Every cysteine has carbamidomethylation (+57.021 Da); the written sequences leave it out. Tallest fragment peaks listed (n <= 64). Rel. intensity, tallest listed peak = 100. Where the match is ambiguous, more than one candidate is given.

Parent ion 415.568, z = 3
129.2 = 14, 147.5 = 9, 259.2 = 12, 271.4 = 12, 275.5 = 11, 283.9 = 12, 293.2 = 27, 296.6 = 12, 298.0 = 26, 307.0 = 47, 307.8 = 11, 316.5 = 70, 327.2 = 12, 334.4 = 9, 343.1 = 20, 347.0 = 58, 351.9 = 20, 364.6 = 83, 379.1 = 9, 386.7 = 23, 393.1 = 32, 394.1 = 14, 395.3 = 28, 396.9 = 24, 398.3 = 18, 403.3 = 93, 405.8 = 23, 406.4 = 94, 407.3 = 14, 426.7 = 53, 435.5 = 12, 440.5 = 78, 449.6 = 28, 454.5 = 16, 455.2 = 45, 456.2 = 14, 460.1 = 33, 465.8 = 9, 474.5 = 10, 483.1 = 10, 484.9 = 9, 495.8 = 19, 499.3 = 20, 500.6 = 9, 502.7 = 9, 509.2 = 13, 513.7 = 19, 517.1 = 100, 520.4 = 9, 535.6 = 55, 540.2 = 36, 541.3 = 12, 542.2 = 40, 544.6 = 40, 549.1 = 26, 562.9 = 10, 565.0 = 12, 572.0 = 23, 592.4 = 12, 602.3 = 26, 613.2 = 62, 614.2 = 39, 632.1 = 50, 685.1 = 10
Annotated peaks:
347.0	y3
460.1	y4
517.1	y5
259.2	y5^2
632.1	y6
316.5	y6^2
544.6	y11^2
455.2	b5
542.2	b6
271.4	b6^2
613.2	b7
307.0	b7^2
364.6	b8^2
393.1	b9^2
449.6	b10^2
513.7	b11^2
549.1	b12^2
456.2	b5 M+1
Putative peptide: GVKAVSADGLKAE (confident)
Calculated mass: 1243.6772 Da
Explained intensity: 43%
Bond coverage: 9 of 12
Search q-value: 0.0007
Residues whose order the peaks leave open: G1-V2, K3-V5

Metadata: The protease here was trypsin. Peptides were fragmented with CID and the spectra were recorded on LTQ Orbitrap. Fragment m/z values are accurate only to about 0.5.